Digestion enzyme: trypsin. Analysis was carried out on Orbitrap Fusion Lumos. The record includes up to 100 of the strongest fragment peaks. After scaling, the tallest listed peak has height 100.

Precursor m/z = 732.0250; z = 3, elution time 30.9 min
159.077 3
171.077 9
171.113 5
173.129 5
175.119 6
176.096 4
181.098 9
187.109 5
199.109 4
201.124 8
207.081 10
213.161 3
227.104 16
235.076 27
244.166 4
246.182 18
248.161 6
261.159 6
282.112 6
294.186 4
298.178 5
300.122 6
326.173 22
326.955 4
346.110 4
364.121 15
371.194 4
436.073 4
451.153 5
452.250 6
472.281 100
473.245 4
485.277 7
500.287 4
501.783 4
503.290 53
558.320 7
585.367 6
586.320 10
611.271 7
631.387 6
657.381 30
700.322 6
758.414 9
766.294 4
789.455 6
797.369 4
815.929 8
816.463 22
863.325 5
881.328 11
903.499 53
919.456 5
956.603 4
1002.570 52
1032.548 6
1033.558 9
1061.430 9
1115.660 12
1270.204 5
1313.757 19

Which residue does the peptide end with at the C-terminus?
Lysine [K].

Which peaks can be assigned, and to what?
y2 = 248.161 | y5 = 503.290 | y6 = 631.387 | y8 = 816.463 | y9 = 903.499 | y9^2 = 452.250 | y10 = 1002.570 | y10^2 = 501.783 | y11 = 1115.660 | y11^2 = 558.320 | y13 = 1313.757 | y13^2 = 657.381 | y15^2 = 758.414 | y16^2 = 815.929 | b2 = 235.076 | b3 = 364.121 | b4 = 451.153 | b7 = 766.294 | b8 = 881.328 | y5-H2O = 485.277 | b2-CH4SO = 171.077 | b3-CH4SO = 300.122 | b3-H2O = 346.110 | b8-H2O = 863.325 | b10-H2O = 1061.430 | a2 = 207.081 | int GT = 159.077 | int PT-CO = 171.113 | int SL-CO = 173.129 | int PT-H2O = 181.098 | int VS = 187.109 | int PT = 199.109 | int SL = 201.124 | int IV = 213.161

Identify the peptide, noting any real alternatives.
{"M[Oxidation]SESLDSDPTIVSGQKPGTTK": 0.99}

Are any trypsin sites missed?
None.

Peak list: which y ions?
y2, y5, y6, y8, y9, y10, y11, y13, y15 and y16.